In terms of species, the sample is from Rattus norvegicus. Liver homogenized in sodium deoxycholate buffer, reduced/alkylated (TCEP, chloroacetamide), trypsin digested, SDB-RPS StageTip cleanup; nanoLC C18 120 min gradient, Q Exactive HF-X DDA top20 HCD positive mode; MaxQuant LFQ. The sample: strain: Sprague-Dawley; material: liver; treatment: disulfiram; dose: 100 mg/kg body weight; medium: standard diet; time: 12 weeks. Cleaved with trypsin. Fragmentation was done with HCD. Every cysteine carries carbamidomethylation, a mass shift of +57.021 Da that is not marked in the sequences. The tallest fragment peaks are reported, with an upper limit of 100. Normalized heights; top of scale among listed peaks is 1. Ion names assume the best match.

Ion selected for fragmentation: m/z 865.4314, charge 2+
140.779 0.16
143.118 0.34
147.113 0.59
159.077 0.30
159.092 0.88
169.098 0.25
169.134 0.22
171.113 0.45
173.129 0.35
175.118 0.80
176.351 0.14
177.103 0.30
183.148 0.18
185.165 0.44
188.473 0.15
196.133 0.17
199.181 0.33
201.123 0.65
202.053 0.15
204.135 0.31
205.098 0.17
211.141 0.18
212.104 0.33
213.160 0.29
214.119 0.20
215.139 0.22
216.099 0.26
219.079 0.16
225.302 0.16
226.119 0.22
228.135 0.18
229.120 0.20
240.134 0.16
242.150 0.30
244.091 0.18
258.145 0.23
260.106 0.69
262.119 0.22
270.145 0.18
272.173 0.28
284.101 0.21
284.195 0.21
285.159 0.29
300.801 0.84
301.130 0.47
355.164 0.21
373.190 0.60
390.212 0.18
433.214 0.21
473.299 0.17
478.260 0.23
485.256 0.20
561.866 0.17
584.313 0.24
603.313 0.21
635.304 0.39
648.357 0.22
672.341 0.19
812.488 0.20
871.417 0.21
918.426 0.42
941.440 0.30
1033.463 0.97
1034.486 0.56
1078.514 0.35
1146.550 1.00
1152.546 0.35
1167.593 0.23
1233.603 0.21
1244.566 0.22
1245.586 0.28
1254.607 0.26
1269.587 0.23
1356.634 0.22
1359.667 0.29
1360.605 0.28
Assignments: 159.09 [imm(W)], 175.12 [y1], 373.19 [y3-NH3], 390.21 [y3], 485.26 [b4], 584.31 [b5], 603.31 [y5], 918.43 [y7], 1033.46 [y8], 1146.55 [y9], 1359.67 [y11]
Peptide candidates:
1. AIWNVIN(+0.98)WENVSQR - 90%
Precursor mass error: -5.8 ppm
Intensity explained: 24%
Bond coverage: 8 of 13
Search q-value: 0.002
Protein match: Superoxide dismutase [Mn], mitochondrial (Sod2, P07895)
Order taken from the database: A1-W3, W8-E9, N10-V11, S12-Q13